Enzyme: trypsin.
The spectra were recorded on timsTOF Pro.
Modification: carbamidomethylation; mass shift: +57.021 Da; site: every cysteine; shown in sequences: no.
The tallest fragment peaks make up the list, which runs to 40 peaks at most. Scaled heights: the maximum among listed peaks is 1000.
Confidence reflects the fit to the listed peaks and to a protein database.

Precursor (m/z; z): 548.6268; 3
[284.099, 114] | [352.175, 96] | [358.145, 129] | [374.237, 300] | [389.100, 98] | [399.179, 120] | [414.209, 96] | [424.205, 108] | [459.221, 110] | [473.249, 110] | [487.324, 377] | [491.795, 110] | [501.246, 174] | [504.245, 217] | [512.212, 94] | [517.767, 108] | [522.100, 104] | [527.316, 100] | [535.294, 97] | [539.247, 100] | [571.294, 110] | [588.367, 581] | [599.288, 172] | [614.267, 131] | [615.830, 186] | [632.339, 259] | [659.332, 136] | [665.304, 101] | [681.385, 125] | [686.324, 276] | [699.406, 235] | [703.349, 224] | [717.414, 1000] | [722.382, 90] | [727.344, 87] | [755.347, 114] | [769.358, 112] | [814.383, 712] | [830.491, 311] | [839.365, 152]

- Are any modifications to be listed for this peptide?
  No, none to report.

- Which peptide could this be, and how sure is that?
  SLYHGQQLETLGGLK [0.99]

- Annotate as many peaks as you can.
  374.237 [y4]; 487.324 [y5]; 588.367 [y6]; 717.414 [y7]; 830.491 [y8]; 722.382 [y13^2]; 501.246 [b4]; 686.324 [b6]; 814.383 [b7]; 699.406 [y7-H2O]; 535.294 [y10-NH3^2]; 632.339 [y12-NH3^2]; 399.179 [b7-NH3^2]; 473.249 [a4]

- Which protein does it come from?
  Transforming growth factor-beta-induced protein ig-h3 (tgfbi, A0A8C9ZY44, Sander lucioperca), residues 440 to 454.

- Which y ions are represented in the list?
  y4, y5, y6, y7, y8 and y13.